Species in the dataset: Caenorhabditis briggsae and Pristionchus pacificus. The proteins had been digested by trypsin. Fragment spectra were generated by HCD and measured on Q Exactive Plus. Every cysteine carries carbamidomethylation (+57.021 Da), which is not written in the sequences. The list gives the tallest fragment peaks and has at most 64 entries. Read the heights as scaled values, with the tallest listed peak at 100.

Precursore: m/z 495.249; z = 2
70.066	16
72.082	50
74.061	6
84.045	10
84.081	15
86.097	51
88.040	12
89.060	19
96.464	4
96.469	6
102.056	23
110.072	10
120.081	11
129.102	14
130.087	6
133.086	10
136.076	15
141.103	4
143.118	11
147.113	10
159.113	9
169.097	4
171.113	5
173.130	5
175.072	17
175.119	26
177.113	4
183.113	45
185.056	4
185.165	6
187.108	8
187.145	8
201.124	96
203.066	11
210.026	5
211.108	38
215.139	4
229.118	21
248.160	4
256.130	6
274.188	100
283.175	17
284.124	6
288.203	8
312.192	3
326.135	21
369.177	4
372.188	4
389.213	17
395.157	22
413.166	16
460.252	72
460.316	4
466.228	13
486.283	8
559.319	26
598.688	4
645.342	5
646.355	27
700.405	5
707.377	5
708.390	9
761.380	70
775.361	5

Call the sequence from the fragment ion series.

In neutral form, the 2+ precursor at m/z 495.249 has a mass of 988.483 Da.

The y-ion series, read from the C-terminus, with a start of 19.018 (water plus a proton):
y1 175.119: +156.101 = R
y2 274.188: +99.069 = V
y3 389.213: +115.025 = D
y4 460.252: +71.039 = A
y5 559.319: +99.067 = V
y6 646.355: +87.036 = S
y7 761.380: +115.025 = D
From the last y ion to the whole peptide (MH+): 228.11 = a gap consistent with D + L/I, or E + V, or M + P

That gives [228.11]DSVADVR; these steps do not settle the rest.

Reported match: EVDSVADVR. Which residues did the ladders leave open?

- EV: calculated 228.111, observed 228.11
Peptide mass: 988.483 Da (calculated).

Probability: 99%
Peak assignments: y1 at 175.119; y2 at 274.188; y3 at 389.213; y4 at 460.252; y5 at 559.319; y6 at 646.355; y7 at 761.380; b2 at 229.118; y3-NH3 at 372.188; b2-H2O at 211.108; b3-H2O at 326.135; b4-H2O at 413.166; a1 at 102.056; a2 at 201.124; int(VA-CO) at 143.118; int(SV-CO) at 159.113; int(SV-H2O) at 169.097; int(VA) at 171.113; int(DS-CO) at 175.072; int(DS-H2O) at 185.056; int(SV) at 187.108; int(DS) at 203.066; immonium V at 72.082; immonium E-H2O at 84.045; immonium D at 88.040